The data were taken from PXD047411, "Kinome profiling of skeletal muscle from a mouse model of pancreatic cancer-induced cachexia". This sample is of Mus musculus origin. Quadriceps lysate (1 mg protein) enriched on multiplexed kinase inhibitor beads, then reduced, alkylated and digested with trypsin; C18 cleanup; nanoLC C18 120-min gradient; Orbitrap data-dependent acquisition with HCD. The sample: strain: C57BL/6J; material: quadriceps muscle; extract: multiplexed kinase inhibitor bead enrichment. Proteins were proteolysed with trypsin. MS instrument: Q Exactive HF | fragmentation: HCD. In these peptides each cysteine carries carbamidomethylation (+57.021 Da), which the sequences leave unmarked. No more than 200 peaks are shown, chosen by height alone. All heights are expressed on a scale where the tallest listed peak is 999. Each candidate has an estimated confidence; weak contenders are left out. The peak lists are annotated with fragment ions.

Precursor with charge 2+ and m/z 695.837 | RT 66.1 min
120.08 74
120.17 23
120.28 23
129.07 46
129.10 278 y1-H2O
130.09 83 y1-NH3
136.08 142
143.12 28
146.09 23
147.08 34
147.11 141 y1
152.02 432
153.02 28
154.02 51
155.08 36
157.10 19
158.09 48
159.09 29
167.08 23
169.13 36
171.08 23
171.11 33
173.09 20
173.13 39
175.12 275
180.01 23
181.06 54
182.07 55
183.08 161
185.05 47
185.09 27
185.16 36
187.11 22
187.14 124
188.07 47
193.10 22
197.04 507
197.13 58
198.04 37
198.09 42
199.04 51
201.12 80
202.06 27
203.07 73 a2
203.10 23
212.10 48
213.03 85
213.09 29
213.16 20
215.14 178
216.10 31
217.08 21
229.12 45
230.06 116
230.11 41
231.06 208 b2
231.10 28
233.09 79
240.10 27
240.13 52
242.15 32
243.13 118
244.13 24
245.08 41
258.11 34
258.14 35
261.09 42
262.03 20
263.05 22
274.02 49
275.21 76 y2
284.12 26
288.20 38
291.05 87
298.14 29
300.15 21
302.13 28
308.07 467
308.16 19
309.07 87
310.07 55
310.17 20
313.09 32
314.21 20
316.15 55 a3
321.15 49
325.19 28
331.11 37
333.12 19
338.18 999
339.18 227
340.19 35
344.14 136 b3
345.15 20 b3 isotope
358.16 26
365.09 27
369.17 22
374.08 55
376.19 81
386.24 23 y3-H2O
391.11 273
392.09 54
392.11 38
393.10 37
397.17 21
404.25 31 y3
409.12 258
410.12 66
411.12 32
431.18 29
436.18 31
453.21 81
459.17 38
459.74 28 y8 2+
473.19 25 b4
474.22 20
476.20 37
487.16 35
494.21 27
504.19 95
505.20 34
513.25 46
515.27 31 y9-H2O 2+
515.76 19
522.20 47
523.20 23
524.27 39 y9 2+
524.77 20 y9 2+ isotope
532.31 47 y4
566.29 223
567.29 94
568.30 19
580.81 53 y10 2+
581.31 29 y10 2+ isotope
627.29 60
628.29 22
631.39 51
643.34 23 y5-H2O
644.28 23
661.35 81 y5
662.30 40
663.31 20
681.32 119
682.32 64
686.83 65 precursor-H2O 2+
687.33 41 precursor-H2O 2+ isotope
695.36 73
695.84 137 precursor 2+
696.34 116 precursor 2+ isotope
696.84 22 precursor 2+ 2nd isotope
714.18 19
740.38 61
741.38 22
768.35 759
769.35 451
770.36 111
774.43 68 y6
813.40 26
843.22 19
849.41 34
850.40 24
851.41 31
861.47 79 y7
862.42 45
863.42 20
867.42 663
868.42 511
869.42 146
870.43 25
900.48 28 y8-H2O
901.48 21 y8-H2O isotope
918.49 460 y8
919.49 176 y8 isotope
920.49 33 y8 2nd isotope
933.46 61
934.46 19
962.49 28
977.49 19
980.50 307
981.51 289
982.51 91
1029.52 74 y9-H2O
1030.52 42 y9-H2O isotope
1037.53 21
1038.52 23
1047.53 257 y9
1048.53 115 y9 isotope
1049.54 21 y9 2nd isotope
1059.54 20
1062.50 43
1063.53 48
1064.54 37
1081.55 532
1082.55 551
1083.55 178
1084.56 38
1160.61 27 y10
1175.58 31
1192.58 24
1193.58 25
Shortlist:
#1 DDLEGSLEQEKK: almost certain, 99%
Formula: C57H95N15O25
Share of listed intensity explained: 19%
Bond coverage: 10 of 11
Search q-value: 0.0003
Measured neutral mass: 1389.659 Da
Termini: one end was not made by the enzyme